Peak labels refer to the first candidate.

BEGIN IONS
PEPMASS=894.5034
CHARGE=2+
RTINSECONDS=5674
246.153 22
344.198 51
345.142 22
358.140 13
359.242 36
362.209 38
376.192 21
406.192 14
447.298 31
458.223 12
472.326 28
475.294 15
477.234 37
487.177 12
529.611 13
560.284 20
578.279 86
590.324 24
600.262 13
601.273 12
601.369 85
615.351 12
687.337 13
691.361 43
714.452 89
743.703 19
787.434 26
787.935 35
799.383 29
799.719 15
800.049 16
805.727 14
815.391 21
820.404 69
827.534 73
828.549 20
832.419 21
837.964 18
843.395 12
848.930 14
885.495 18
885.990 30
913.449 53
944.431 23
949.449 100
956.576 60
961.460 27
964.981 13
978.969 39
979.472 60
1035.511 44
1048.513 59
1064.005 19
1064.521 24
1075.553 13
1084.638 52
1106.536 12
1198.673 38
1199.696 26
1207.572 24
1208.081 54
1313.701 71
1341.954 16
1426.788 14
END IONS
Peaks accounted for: none made
Call: not identified
Measured neutral mass: 1786.992 Da

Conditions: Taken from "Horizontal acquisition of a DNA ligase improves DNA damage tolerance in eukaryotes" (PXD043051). Sample: Adineta vaga. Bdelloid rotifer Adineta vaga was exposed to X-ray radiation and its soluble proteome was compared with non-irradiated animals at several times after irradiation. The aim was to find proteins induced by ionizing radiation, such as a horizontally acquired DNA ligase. Sample details: material: whole animal soluble protein extract. Proteins were proteolysed with trypsin. Run on timsTOF Pro.